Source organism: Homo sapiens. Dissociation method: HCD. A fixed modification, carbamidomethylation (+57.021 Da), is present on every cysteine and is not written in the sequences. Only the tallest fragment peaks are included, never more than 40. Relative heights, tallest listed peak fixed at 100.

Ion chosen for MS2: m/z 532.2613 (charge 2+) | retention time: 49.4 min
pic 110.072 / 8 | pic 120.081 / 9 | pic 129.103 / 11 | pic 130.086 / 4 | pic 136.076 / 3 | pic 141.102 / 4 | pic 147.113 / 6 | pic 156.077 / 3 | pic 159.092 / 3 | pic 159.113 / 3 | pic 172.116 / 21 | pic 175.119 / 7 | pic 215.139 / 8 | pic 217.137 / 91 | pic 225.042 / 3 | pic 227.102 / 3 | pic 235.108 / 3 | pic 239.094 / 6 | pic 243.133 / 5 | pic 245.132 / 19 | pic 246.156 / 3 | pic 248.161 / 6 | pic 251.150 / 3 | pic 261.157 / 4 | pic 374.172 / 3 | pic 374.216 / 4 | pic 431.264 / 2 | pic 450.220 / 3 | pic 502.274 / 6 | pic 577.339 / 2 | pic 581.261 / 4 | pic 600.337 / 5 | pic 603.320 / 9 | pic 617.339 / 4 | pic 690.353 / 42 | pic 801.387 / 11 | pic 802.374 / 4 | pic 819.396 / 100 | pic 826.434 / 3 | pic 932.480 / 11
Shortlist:
- MIESTQQAR | very strong
Modified residues: none; Chemical formula: C42H74N14O16S; Mass error: -4.5 ppm; Cleavages seen: 8 of 8; Organism: Homo sapiens; Residues whose order the peaks leave open: none
What each peak is:
ion	m/z
y1	175.12
y2	246.16
y3	374.22
y4	502.27
y5	603.32
y6	690.35
y7	819.40
y8	932.48
b2	245.13
b3	374.17
y7-18	801.39
y7-17	802.37
a2	217.14
internal IE-28	215.14
internal IE	243.13